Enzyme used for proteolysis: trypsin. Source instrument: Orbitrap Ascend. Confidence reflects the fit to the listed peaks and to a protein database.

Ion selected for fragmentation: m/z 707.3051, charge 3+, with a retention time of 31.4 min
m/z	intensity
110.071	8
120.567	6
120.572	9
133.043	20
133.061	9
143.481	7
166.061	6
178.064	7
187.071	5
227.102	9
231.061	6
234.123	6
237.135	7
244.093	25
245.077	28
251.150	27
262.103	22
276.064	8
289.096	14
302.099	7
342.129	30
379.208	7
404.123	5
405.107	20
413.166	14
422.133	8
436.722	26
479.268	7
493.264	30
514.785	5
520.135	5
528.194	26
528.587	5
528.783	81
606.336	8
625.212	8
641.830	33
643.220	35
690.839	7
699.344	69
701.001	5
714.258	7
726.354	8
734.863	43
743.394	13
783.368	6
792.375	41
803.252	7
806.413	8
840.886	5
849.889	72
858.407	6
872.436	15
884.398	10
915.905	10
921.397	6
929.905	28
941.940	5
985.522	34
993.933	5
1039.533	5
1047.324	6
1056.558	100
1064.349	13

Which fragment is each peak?
262.103 -> y2, 422.133 -> y3, 1064.349 -> y9, 251.150 -> b2, 379.208 -> b3, 606.336 -> b5, 743.394 -> b6, 872.436 -> b7, 436.722 -> b7++, 985.522 -> b8, 493.264 -> b8++, 1056.558 -> b9, 528.783 -> b9++, 641.830 -> b11++, 699.344 -> b12++, 734.863 -> b13++, 792.375 -> b14++, 849.889 -> b15++, 929.905 -> b16++, 993.933 -> b17++, 244.093 -> y2-H2O, 245.077 -> y2-NH3, 404.123 -> y3-H2O, 405.107 -> y3-NH3, 520.135 -> y4-NH3, 1047.324 -> y9-NH3, 1039.533 -> b9-NH3, 726.354 -> b13-NH3++, 783.368 -> b14-H2O++, 840.886 -> b15-H2O++, 921.397 -> b16-NH3++, 187.071 -> internal-DA, 227.102 -> internal-PE, 231.061 -> internal-DD, 276.064 -> internal-DC[Carbamidomethyl], 289.096 -> internal-C[Carbamidomethyl]Q, 302.099 -> internal-DAD, 342.129 -> internal-PED, 413.166 -> internal-APED, 528.194 -> internal-PEDAD, 643.220 -> internal-PEDADD, 110.071 -> Imm-H, 133.043 -> Imm-C(cam)

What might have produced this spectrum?
1. LHQNLHELAPEDADDC[Carbamidomethyl]QD | 99%

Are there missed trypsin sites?
No.